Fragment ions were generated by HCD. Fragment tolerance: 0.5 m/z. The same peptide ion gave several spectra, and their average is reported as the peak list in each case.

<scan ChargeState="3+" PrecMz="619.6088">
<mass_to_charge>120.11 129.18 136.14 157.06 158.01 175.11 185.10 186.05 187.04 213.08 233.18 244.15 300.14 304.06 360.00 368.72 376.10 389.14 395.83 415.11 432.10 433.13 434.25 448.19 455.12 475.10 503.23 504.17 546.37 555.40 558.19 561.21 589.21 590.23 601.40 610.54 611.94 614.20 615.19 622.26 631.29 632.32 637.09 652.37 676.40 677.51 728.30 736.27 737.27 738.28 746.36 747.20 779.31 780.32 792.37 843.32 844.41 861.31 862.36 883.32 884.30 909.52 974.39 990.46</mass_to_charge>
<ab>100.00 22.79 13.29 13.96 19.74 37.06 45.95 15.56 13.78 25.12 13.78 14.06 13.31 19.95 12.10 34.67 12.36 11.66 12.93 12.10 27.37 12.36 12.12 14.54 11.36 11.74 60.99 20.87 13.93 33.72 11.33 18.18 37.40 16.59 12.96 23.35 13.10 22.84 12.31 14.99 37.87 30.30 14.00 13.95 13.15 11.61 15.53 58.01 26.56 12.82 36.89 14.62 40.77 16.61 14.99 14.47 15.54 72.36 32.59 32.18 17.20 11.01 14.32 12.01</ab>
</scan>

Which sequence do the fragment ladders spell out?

Precursor: m/z 619.6088; charge: 3+; neutral mass: 1855.805 Da.

Take water plus a proton (19.018) as the start and read the y series from the C-terminus:
y1 175.11: +156.09 = R
y2 304.06: +128.95 = E
y3 432.10: +128.04 = K/Q
y4 503.23: +71.13 = A
y5 631.29: +128.06 = K/Q
y6 746.36: +115.07 = D
y7 861.31: +114.95 = D
y8 974.39: +113.08 = L/I
Mass difference, last y ion to MH+: 882.42 = a gap that this step does not resolve

b series read N-terminus first; origin at a proton (1.007):
b? 475.10: +474.09 = a gap that this step does not resolve
b? 589.21: +114.11 = N
b? 736.27: +147.06 = possibly F, or M(+15.99)
b? 883.32: +147.05 = F

These singly charged ions give only part of the sequence: <gap 474.09>N<gap 147.06>FLDD(K/Q)A(K/Q)ER. Any L could be I.

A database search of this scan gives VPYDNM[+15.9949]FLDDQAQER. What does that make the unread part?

474.09 = VPYD (calculated 474.211)
147.06 = M[+15.9949] (calculated 147.035)
Total: 1855.805 Da calculated, 1855.805 Da from the precursor.

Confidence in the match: 99%
Peak labels: 120.11 immonium F | 861.31 y7+ | 503.23 y4+ | 736.27 b6+ | 631.29 y5+ | 589.21 b5+ | 175.11 y1+ | 746.36 y6+ | 368.72 b6++ | 862.36 y7+ isotope | 883.32 b7+ | 432.10 y3+ | 737.27 b6+ isotope | 504.17 y4+ isotope | 304.06 y2+ | 158.01 y1-NH3+ | 561.21 y9++ or a5+ | 884.30 b7+ isotope | 590.23 b5+ isotope | 728.30 y6-H2O+ | 747.20 y6+ isotope | 974.39 y8+ | 157.06 y1-H2O+ | 136.14 immonium Y | 415.11 y3-NH3+ | 475.10 b4+